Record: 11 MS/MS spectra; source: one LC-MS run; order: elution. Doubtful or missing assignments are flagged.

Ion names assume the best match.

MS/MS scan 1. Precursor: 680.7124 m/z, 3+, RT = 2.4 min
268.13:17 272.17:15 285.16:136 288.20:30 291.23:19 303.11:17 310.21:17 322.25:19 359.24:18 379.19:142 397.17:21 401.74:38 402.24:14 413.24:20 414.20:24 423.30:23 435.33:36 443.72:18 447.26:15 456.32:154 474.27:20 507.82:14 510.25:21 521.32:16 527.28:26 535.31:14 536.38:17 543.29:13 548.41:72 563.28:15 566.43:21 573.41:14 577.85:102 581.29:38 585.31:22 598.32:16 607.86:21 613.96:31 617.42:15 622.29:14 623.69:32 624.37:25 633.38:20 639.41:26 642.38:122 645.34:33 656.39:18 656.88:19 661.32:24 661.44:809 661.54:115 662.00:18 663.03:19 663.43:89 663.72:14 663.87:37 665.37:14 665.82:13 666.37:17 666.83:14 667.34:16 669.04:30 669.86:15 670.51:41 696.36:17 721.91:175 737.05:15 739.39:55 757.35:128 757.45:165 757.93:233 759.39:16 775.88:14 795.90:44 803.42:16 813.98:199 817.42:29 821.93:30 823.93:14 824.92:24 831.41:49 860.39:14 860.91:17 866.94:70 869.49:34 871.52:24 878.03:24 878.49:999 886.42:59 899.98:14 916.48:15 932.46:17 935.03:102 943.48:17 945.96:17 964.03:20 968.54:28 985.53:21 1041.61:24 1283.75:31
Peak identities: 288.20 (y2); 379.19 (y7²⁺); 443.72 (y8²⁺); 474.27 (y4); 585.31 (y11²⁺); 645.34 (b6); 871.52 (b8); 886.42 (y8); 1041.61 (b10); 1283.75 (b12)
Best match: TTTLDILLGLLEPGEGELR
P(correct): 90%
Bonds covered: 7 of 18; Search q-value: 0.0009

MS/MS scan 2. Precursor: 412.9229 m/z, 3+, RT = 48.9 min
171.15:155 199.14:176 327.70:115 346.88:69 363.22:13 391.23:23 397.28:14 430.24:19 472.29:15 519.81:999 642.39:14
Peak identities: 171.15 (a2); 199.14 (b2); 346.88 (y9³⁺); 519.81 (y9²⁺)
Best match: VVPDKPLVIEK
P(correct): 60%

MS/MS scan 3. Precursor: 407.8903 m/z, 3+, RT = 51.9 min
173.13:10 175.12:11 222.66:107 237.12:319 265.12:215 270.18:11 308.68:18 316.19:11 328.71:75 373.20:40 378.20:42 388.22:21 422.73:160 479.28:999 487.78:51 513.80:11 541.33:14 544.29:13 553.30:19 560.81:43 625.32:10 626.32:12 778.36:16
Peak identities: 175.12 (y1); 222.66 (y3²⁺); 237.12 (a2); 265.12 (b2); 308.68 (y5²⁺); 373.20 (y6²⁺); 378.20 (b3); 422.73 (y7²⁺); 479.28 (y8²⁺); 560.81 (y9²⁺); 778.36 (b7)
Best match: TYLVEGDLRR
P(correct): 99%
Bonds covered: 7 of 9; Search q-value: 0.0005

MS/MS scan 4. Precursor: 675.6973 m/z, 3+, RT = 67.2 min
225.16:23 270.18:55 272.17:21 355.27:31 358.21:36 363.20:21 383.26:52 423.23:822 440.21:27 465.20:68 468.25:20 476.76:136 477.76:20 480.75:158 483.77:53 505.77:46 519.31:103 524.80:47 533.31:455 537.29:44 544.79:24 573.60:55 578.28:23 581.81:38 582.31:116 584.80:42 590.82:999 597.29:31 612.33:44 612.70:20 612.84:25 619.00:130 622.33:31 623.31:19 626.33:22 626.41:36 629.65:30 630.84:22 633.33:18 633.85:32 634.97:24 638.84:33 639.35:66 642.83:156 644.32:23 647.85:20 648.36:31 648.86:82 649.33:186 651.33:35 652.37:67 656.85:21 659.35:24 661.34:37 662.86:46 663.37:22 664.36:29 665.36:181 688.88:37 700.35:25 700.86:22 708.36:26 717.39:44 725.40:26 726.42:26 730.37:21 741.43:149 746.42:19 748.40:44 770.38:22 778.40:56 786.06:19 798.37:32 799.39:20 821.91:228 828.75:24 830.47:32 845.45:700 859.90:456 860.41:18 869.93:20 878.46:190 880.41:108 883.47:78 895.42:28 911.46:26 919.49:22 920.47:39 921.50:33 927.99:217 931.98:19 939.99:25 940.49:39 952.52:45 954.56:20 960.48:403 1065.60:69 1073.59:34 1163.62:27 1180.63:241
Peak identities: 270.18 (b3); 355.27 (a4); 383.26 (b4); 423.23 (y9²⁺); 440.21 (int DPNI); 468.25 (b9-NH3²⁺); 476.76 (b9²⁺); 480.75 (y10²⁺); 533.31 (b10²⁺); 537.29 (y11²⁺); 581.81 (b11-H2O²⁺); 582.31 (b11-NH3²⁺); 590.82 (b11²⁺); 619.00 (y18³⁺); 630.84 (b12-NH3²⁺); 639.35 (b12²⁺); 642.83 (y13²⁺); 649.33 (y7); 688.88 (b13²⁺); 700.35 (y14²⁺); 717.39 (b14²⁺); 741.43 (b7); 748.40 (y8); 778.40 (y15²⁺); 821.91 (y16²⁺); 845.45 (y9); 878.46 (y17²⁺); 927.99 (y18²⁺); 939.99 (b19²⁺); 952.52 (b9); 960.48 (y10); 1065.60 (b10); 1180.63 (b11)
Best match: VAVLSRDPNIDPVGSCVGVK
P(correct): 99%
Bonds covered: 13 of 19; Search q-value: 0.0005

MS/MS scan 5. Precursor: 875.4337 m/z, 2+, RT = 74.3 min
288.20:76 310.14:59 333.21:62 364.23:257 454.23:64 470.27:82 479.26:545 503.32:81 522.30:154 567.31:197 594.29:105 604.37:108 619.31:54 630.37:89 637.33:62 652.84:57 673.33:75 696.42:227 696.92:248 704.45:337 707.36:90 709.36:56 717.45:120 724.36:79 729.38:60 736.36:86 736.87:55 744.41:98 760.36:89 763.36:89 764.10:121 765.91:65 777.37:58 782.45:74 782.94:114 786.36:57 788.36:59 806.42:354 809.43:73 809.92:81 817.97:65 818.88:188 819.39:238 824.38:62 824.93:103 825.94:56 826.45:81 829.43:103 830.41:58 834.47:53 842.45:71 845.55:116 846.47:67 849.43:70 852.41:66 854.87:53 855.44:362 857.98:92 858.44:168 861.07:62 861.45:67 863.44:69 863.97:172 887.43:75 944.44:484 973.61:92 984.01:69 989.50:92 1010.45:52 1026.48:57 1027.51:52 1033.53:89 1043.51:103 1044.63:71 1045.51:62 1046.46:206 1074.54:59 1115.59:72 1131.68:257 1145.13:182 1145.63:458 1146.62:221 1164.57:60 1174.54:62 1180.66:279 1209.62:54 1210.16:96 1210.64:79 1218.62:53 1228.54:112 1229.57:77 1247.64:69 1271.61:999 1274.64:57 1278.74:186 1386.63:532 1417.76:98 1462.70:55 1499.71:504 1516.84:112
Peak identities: 364.23 (b3); 479.26 (b4); 522.30 (y4); 637.33 (y5); 707.36 (b6); 724.36 (y6); 806.42 (b7); 818.88 (y14²⁺); 819.39 (y14²⁺ M+1); 863.44 (b8); 887.43 (y7); 944.44 (y8); 1026.48 (y9-NH3); 1043.51 (y9); 1174.54 (y10); 1228.54 (b11); 1271.61 (y11); 1386.63 (y12); 1499.71 (y13)
Best match: IHIDPMVGYSDYIAR
P(correct): 99%
Bonds covered: 11 of 14; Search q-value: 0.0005

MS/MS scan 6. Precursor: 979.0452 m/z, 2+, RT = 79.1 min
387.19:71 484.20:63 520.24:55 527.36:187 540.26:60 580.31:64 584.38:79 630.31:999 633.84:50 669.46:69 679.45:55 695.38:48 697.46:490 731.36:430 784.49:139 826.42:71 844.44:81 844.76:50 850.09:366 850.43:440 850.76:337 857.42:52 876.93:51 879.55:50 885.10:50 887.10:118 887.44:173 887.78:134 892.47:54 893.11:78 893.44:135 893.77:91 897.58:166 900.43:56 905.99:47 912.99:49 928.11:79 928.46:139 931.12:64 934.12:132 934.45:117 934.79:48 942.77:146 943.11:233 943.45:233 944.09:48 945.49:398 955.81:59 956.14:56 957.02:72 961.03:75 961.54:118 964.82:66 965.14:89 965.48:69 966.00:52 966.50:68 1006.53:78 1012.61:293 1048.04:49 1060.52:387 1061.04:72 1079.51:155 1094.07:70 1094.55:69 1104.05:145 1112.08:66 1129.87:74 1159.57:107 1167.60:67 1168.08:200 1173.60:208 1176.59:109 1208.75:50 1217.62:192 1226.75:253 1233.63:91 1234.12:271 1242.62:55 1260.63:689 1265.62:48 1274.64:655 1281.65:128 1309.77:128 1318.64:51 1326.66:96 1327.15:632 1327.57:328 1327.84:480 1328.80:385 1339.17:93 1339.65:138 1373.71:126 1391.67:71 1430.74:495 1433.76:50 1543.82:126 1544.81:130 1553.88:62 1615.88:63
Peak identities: 387.19 (y3-NH3); 484.20 (int PEQE); 527.36 (b5); 584.38 (b6); 630.31 (y5); 679.45 (b7-H2O); 697.46 (b7); 731.36 (y6); 784.49 (b8); 844.44 (y7); 897.58 (b9); 905.99 (b17²⁺); 928.46 (y8-NH3); 945.49 (y8); 1012.61 (b10); 1060.52 (y9); 1173.60 (y10); 1226.75 (b12); 1242.62 (y11-H2O); 1260.63 (y11); 1309.77 (b13-H2O); 1373.71 (y12); 1430.74 (y13); 1543.82 (y14); 1544.81 (y14 M+1); 1553.88 (b15)
Best match: KLTALGISIDTLTPEQEK
P(correct): 99%
Bonds covered: 12 of 17; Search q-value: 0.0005

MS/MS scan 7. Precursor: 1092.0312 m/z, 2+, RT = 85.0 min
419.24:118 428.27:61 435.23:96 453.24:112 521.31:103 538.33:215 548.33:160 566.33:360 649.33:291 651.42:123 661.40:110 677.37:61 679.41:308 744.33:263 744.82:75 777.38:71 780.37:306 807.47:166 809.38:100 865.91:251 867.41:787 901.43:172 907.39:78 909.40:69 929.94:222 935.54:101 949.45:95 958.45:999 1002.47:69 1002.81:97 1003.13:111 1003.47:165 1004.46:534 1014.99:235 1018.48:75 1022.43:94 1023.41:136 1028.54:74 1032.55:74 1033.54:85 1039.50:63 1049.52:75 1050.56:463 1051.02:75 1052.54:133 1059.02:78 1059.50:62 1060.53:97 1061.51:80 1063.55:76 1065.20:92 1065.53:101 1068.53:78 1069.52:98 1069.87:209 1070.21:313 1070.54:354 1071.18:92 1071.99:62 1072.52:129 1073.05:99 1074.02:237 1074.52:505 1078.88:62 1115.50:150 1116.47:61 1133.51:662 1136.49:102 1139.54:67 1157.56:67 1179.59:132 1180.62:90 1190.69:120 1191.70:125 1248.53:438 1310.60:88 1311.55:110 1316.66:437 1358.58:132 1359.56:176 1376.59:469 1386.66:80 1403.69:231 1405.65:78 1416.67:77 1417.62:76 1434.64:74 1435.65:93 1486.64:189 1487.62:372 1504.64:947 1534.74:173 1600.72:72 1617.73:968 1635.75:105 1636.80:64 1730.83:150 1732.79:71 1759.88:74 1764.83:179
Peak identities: 419.24 (y3); 435.23 (b6-H2O); 453.24 (b6); 538.33 (a7); 566.33 (b7); 649.33 (y5); 651.42 (a8); 661.40 (b8-H2O); 679.41 (b8); 780.37 (y6); 807.47 (b9); 809.38 (y13²⁺); 865.91 (y14²⁺); 867.41 (y7); 901.43 (y15²⁺); 929.94 (y16²⁺); 935.54 (b10); 949.45 (y17-H2O²⁺); 958.45 (y17²⁺); 1004.46 (y8); 1014.99 (y18²⁺); 1032.55 (b11-H2O); 1033.54 (b11-NH3); 1050.56 (b11); 1115.50 (y9-H2O); 1116.47 (y9-NH3); 1133.51 (y9); 1179.59 (b12); 1248.53 (y10); 1316.66 (b13); 1358.58 (y11-H2O); 1359.56 (y11-NH3); 1376.59 (y11); 1386.66 (b14-NH3); 1403.69 (b14); 1486.64 (y12-H2O); 1487.62 (y12-NH3); 1504.64 (y12); 1534.74 (b15); 1600.72 (y13-NH3); 1617.73 (y13); 1635.75 (b16); 1730.83 (y14); 1764.83 (b17)
Best match: GPLGGAIIQQDEHSMTEMLR
P(correct): 99%
Bonds covered: 16 of 19; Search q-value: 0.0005

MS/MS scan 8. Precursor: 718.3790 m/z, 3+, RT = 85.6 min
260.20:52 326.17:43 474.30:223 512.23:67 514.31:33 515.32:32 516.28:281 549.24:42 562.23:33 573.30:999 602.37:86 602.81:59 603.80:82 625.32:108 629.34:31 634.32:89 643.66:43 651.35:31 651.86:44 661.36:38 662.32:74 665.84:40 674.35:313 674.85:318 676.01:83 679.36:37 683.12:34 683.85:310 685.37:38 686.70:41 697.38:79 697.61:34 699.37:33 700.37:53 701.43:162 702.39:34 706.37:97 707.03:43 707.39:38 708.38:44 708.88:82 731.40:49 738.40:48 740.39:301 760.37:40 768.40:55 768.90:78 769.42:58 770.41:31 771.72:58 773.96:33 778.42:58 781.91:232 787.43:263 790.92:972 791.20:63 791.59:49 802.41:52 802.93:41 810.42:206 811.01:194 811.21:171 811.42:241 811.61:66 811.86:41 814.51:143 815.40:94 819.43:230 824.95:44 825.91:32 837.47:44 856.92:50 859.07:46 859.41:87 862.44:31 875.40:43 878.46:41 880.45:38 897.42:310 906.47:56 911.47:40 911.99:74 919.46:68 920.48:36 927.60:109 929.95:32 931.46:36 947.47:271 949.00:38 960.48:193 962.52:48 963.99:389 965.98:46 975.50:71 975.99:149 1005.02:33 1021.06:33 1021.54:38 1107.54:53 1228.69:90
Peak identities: 326.17 (int LDP); 516.28 (y6); 573.30 (y7); 602.81 (y13-NH3²⁺); 625.32 (b12-H2O²⁺); 634.32 (b12²⁺); 674.35 (y8); 674.85 (b13-H2O²⁺); 679.36 (y15-H2O²⁺); 683.85 (b13²⁺); 740.39 (b14²⁺); 769.42 (y9-H2O); 778.42 (b7); 781.91 (b15-H2O²⁺); 787.43 (y9); 790.92 (b15²⁺); 802.41 (y17²⁺); 810.42 (b16-H2O²⁺); 819.43 (b16²⁺); 862.44 (y18-NH3²⁺); 911.47 (b18²⁺); 975.50 (b20²⁺); 975.99 (y20-H2O²⁺)
Best match: AIDLHLDPGSFTVLTGPSGAGK
P(correct): 90%
Bonds covered: 9 of 21; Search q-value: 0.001

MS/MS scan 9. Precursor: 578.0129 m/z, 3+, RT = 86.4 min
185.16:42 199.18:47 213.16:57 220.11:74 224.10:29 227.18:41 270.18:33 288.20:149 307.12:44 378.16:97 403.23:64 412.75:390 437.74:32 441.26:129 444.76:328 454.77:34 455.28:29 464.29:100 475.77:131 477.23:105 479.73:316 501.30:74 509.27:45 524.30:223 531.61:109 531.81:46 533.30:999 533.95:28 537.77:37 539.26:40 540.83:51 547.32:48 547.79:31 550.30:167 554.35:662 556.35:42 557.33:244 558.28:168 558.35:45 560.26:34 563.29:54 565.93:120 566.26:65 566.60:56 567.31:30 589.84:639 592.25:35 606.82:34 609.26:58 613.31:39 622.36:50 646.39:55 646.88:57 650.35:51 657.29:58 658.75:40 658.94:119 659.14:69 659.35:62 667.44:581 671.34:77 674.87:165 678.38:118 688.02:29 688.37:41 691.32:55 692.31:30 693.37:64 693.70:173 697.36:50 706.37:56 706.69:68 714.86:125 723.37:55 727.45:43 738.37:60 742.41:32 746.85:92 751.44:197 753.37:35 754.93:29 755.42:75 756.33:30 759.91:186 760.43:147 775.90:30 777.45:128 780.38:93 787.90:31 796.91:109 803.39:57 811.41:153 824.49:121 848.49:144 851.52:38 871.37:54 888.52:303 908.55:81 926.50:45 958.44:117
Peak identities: 185.16 (a2); 199.18 (int IL-CO); 213.16 (b2); 227.18 (int IL); 412.75 (y8²⁺); 441.26 (y9²⁺); 455.28 (int EVIL); 475.77 (y10-H2O²⁺); 509.27 (int PSGPGL); 524.30 (y11-H2O²⁺); 533.30 (y11²⁺); 554.35 (b5); 557.33 (y5); 589.84 (y12²⁺); 646.39 (y13²⁺); 667.44 (b6); 751.44 (y15-H2O²⁺); 760.43 (y15²⁺); 824.49 (y8); 851.52 (b8); 908.55 (b9)
Best match: IVEVILPSGPGLPELAK
P(correct): 99%
Bonds covered: 7 of 16; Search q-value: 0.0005

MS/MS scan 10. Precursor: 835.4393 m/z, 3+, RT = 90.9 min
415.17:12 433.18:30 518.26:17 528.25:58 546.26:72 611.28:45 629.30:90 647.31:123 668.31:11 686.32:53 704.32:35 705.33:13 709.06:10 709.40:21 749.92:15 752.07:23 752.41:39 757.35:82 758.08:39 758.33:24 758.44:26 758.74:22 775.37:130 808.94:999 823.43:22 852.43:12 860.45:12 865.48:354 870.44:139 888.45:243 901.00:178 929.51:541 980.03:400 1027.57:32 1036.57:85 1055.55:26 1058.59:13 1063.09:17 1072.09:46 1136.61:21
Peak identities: 415.17 (b4-H2O); 433.18 (b4); 518.26 (a5); 528.25 (b5-H2O); 546.26 (b5); 629.30 (b6-H2O); 647.31 (b6); 686.32 (b7-H2O); 757.35 (b8-H2O); 758.08 (y22³⁺); 775.37 (b8); 808.94 (y15²⁺); 860.45 (a9); 865.48 (y16²⁺); 870.44 (b9-H2O); 888.45 (b9); 901.00 (y17²⁺); 929.51 (y18²⁺); 980.03 (y19²⁺); 1027.57 (y20-H2O²⁺); 1036.57 (y20²⁺); 1063.09 (y21-H2O²⁺); 1072.09 (y21²⁺); 1136.61 (y22²⁺)
Best match: TMEALTGALPEPVAIDASLSSFRK
P(correct): 90%
Bonds covered: 8 of 23; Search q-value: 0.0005

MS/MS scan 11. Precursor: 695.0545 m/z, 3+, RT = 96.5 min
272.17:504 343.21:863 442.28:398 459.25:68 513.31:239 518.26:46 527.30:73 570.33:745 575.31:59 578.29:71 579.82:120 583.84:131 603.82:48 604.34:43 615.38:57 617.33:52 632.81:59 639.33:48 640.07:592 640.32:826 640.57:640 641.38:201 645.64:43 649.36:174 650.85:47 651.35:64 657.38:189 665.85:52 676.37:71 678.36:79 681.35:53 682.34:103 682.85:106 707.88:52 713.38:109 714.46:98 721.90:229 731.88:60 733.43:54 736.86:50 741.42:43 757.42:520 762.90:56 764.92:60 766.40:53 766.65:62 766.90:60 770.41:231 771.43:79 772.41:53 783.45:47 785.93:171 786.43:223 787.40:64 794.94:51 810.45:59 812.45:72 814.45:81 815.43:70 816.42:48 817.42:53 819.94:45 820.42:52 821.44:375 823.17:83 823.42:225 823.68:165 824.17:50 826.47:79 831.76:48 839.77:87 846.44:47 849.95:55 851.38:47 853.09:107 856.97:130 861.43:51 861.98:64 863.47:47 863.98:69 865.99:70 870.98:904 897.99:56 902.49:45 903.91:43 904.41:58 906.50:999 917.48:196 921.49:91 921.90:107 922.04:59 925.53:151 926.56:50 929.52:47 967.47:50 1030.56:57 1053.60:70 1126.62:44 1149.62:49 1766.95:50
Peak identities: 272.17 (y2); 343.21 (y3); 442.28 (y4); 459.25 (y9²⁺); 513.31 (y5); 518.26 (int QLFE); 527.30 (b10²⁺); 570.33 (y6); 579.82 (y11²⁺); 583.84 (b11²⁺); 641.38 (y7); 657.38 (b12²⁺); 713.38 (b7); 721.90 (b13²⁺); 757.42 (b14²⁺); 770.41 (y8); 785.93 (b15²⁺); 786.43 (b15²⁺ M+1); 812.45 (b16-H2O²⁺); 821.44 (b16²⁺); 826.47 (b8); 861.98 (b17-H2O²⁺); 870.98 (b17²⁺); 897.99 (b18-NH3²⁺); 906.50 (b18²⁺); 917.48 (y9); 925.53 (b9); 1030.56 (y10); 1053.60 (b10)
Best match: LDGKDLALVQLFEAGAVAPR
P(correct): 99%
Bonds covered: 12 of 19; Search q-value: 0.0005

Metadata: Chemoautotrophic acid mine drainage biofilms grown in laboratory bioreactors with (15NH4)2SO4 as nitrogen source; whole-cell protein extract digested and analysed by LC-MS/MS on an LTQ Orbitrap Velos with Orbitrap MS2. The sample: organism: acid mine drainage microbial community; material: biofilm; time: time point 0; setting: laboratory bioreactor, 40 °C, aerobic. Protein digestion was performed with trypsin. The peptide ions were fragmented by CID; the mass spectrometer was LTQ Orbitrap Velos.